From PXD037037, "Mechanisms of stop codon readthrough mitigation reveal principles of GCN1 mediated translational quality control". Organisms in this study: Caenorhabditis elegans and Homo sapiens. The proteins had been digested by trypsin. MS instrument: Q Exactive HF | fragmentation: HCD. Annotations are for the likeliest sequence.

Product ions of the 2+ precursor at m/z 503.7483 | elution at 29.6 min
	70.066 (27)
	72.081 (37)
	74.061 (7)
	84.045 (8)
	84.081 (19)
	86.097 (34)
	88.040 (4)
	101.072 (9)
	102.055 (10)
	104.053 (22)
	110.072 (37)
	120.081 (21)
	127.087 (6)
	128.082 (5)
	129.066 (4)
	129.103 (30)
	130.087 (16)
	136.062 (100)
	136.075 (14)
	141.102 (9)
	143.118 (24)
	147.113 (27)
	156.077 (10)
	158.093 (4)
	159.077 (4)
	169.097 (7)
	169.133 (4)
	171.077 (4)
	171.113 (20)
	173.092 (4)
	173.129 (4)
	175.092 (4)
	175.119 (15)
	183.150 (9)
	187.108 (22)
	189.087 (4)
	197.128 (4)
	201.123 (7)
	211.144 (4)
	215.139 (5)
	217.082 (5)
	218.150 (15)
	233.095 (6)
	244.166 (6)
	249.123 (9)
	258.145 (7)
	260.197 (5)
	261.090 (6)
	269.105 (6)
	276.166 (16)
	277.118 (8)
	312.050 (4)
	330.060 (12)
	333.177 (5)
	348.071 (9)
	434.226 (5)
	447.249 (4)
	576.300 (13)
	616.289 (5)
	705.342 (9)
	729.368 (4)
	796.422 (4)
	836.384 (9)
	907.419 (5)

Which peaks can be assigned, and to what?
147.113 -> y1 +K, 218.150 -> y2 +A, 333.177 -> y3 +D, 434.226 -> y4 +T, 576.300 -> y6 +AA, 705.342 -> y7 +E, 836.384 -> y8 +M, 907.419 -> y9 +A, 171.113 -> b2 +VA, 129.103 -> y1-H2O, 130.087 -> y1-NH3, 201.123 -> y2-NH3, 143.118 -> a2, 72.081 -> V immonium, 74.061 -> T immonium, 84.045 -> E-H2O immonium, 84.081 -> K-NH3 immonium, 88.040 -> D immonium, 102.055 -> E immonium, 104.053 -> M immonium

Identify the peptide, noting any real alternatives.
{"VAMEAATDAK": 0.99}

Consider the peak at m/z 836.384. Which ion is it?
m/z 836.384 represents y8, namely the last 8 residues (MEAATDAK), charge 1+.

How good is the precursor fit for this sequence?
The expected m/z is 503.7473, making the error +1.9 ppm.

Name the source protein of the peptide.
Cullin-1 (cul-1, Q17389, Caenorhabditis elegans), residues 356 to 365.